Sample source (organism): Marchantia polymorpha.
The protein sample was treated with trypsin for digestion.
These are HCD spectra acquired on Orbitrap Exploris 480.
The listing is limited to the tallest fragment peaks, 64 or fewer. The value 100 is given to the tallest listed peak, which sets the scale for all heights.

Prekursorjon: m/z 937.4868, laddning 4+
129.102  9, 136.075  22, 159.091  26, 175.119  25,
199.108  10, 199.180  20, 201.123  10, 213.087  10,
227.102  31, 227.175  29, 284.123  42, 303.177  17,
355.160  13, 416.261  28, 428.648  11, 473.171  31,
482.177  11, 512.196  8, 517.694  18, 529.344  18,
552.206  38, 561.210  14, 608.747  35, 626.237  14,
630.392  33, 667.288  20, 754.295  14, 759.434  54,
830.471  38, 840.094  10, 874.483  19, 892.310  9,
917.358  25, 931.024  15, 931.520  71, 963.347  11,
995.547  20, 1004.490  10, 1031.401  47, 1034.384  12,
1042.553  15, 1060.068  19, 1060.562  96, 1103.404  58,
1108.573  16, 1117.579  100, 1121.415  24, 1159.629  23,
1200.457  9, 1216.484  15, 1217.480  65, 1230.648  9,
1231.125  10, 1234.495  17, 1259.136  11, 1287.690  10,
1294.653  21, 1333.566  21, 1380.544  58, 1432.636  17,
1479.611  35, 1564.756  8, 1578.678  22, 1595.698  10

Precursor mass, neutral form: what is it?
The calculation (m/z − 1.00728) × 4 returns 3745.918 Da.

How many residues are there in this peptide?
Number of residues: 33.

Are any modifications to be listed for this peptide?
No, there is none to report.

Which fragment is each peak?
* 1117.579 = b19^2+
* 1060.562 = y9
* 931.520 = y8
* 759.434 = y6
* 284.123 = internal-PEG
* 830.471 = y7
* 630.392 = y5
* 227.102 = internal-EP
* 227.175 = b2
* 416.261 = y3
* 175.119 = y1
* 1159.629 = y10
* 1294.653 = b23^2+
* 199.180 = a2
* 995.547 = b17^2+
* 874.483 = b15^2+
* 1060.068 = b18^2+
* 529.344 = y4
* 303.177 = y2
* 1108.573 = b19-18^2+
* 1042.553 = y9-18
* 931.024 = b16^2+
* 355.160 = internal-PEGA
* 1259.136 = b22^2+
* 1287.690 = y12
* 201.123 = internal-IS
* 213.087 = internal-DP
* 199.108 = internal-EP-28

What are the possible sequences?
IIISDKPLREPVEEQLEEDPEGAVETAETILQR, very high

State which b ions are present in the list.
b2, b15, b16, b17, b18, b19, b22 and b23.

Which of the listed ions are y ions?
y1, y2, y3, y4, y5, y6, y7, y8, y9, y10 and y12.